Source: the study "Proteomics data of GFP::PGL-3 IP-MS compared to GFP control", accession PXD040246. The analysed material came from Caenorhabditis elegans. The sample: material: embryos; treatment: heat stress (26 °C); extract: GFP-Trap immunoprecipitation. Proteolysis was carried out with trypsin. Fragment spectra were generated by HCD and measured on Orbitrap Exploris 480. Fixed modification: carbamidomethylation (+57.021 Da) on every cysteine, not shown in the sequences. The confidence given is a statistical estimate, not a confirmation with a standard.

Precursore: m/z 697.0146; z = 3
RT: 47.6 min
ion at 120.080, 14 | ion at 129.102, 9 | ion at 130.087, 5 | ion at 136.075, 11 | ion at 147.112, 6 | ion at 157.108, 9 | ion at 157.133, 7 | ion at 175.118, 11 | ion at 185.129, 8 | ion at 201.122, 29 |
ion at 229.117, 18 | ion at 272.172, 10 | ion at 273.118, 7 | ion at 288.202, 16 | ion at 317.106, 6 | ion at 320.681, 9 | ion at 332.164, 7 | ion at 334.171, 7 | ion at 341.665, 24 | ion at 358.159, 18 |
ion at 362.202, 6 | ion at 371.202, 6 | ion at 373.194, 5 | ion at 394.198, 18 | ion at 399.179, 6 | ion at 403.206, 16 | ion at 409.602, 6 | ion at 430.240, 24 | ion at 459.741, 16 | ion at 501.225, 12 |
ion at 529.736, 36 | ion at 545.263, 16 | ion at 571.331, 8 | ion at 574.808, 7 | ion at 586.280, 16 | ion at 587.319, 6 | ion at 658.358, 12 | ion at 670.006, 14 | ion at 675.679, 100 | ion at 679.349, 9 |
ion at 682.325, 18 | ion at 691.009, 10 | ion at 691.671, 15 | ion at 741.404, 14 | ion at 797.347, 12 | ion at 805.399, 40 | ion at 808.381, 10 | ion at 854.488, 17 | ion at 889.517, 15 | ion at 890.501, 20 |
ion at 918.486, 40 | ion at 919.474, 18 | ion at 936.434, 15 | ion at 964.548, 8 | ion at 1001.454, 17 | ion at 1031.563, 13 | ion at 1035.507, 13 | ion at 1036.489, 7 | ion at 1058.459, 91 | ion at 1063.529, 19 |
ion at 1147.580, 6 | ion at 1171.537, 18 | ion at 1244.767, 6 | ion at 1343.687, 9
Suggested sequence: RPFGISM(+15.99)LIGGFDHDGTPR [confident, 99%]
Chemical formula: C92H141N27O27S | Bond coverage: 13 of 18 | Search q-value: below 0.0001 | From protein: Proteasome subunit alpha type-7 (pas-4, Q95005) | Neutral mass: 2088.022 Da | Order not fixed by the main ion series: R1-F3, G4-I5, G11-F12, G16-T17
Annotated peaks:
- 120.080: imm F
- 157.108: y1-H2O
- 175.118: y1
- 201.122: b3++
- 272.172: y2
- 320.681: b6-H2O++
- 341.665: y6++
- 394.198: b7-H2O++
- 399.179: y7++
- 403.206: b7++
- 430.240: y4
- 459.741: b8++
- 501.225: y9++
- 529.736: y10++
- 545.263: y5
- 571.331: b5
- 586.280: y11++
- 658.358: b6
- 675.679: parent-CH4SO+++
- 682.325: y6
- 691.009: parent-H2O+++
- 741.404: b7-CH4SO
- 797.347: y7
- 805.399: b7
- 854.488: b8-CH4SO
- 918.486: b8
- 1001.454: y9
- 1031.563: b9
- 1058.459: y10
- 1171.537: y11